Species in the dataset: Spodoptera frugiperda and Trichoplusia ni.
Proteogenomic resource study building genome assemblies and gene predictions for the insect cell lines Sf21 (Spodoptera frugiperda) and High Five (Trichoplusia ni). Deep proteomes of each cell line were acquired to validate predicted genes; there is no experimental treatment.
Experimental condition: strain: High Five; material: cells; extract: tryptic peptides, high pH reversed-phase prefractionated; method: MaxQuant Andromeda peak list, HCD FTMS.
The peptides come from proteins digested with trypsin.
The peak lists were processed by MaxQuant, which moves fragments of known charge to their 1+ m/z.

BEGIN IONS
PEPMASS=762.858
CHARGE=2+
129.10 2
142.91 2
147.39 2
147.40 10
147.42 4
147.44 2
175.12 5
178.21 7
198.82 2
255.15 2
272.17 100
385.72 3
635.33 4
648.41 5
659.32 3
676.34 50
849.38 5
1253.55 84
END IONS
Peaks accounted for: 175.12 y1, 255.15 y2-NH3, 272.17 y2, 659.32 b6-NH3, 676.34 b6, 849.38 y7, 1253.55 b11
Suggested sequence: RVGTFDPYSDDPR
Probability: 0.90
Modifications: none
Elemental formula: C66H97N19O23
Bond coverage: 3 of 12
Observed mass: 1523.701 Da